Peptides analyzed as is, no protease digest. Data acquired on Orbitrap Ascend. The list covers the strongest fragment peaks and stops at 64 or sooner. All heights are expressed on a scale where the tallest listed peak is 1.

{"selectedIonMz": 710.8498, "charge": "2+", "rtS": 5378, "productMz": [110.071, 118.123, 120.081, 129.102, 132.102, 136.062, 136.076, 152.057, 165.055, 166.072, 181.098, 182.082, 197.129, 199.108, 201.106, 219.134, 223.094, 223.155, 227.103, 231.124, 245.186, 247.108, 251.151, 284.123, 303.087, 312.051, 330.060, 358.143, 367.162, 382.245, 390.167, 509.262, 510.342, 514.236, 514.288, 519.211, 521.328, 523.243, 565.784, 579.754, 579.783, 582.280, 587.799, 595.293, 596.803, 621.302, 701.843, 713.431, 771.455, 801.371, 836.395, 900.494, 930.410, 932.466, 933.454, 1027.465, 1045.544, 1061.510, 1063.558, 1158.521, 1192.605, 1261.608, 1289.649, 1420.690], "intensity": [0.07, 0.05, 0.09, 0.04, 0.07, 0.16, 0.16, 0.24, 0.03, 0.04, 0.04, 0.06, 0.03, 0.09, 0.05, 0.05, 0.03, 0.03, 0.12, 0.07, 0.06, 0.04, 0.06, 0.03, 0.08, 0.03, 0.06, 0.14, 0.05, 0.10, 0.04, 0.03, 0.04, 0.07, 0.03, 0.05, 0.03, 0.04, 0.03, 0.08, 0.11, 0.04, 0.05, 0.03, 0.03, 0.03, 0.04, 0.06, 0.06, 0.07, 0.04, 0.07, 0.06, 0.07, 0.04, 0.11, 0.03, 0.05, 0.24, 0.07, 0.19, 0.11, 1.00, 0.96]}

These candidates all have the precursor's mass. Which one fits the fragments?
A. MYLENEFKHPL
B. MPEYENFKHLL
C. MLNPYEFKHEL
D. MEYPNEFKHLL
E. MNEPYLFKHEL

Option: B; peptide: MPEYENFKHLL.

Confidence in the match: confident, 99%
Peaks accounted for: y1 (132.102), y2 (245.186), y3 (382.245), y4 (510.342), y6 (771.455), y7 (900.494), y8 (1063.558), y9 (1192.605), y9++ (596.803), y10 (1289.649), b3 (358.143), y8-H2O (1045.544), y9-H2O++ (587.799), b9-H2O++ (579.754), a2 (201.106), precursor-H2O++ (701.843), precursor (1420.690), int PE-CO (199.108), int HL-CO (223.155), int PE (227.103), int HL (251.151), int PEY (390.167), int PEYE (519.211), immonium H (110.071), immonium F (120.081), immonium Y (136.076)